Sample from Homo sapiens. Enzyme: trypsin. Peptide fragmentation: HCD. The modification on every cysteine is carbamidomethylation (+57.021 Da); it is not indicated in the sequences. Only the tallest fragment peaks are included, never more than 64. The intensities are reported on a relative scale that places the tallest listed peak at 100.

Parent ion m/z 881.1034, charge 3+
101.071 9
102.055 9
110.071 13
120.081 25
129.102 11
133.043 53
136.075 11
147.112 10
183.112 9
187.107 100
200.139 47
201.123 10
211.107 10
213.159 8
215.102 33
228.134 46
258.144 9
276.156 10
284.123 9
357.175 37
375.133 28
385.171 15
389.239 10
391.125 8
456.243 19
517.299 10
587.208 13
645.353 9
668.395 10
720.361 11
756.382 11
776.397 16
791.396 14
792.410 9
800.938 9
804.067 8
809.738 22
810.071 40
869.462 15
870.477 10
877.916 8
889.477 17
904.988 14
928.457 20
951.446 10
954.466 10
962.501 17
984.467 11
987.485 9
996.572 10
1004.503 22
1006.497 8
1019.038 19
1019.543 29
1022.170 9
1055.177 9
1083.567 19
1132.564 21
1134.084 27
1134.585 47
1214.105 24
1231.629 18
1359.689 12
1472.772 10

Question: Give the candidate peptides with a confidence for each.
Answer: DVCTELDAHKIQVQDLMQQLEK (confidence 99%)

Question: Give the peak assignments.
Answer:
| m/z | ion |
|---|---|
| 187.107 | a2 |
| 133.043 | imm C(cam) |
| 1134.585 | y19^2+ 13C |
| 200.139 | internal-QV-CO |
| 228.134 | internal-QV |
| 810.071 | y20^3+ 13C |
| 357.175 | internal-QDL |
| 215.102 | b2 |
| 1019.543 | y17^2+ 13C |
| 375.133 | b3 |
| 1134.084 | y19^2+ |
| 1214.105 | y20^2+ |
| 1004.503 | y8 |
| 809.738 | y20^3+ |
| 1132.564 | y9 |
| 1083.567 | y18^2+ |
| 1019.038 | y17^2+ |
| 456.243 | internal-VQDL |
| 1231.629 | y10 |
| 962.501 | y16^2+ |
| 889.477 | y7 |
| 776.397 | y6 |
| 869.462 | y14^2+ |
| 904.988 | y15^2+ |
| 110.071 | imm H |
| 587.208 | b5-H2O |
| 1359.689 | y11 |
| 129.102 | y1-H2O |
| 1472.772 | y12 |
| 147.112 | y1 |
| 276.156 | y2 |
| 517.299 | y4 |
| 389.239 | y3 |
| 645.353 | y5 |
| 101.071 | imm Q |
| 987.485 | y8-NH3 |
| 800.938 | y13^2+ |
| 102.055 | imm E |
| 258.144 | y2-H2O |
| 391.125 | internal-CTE |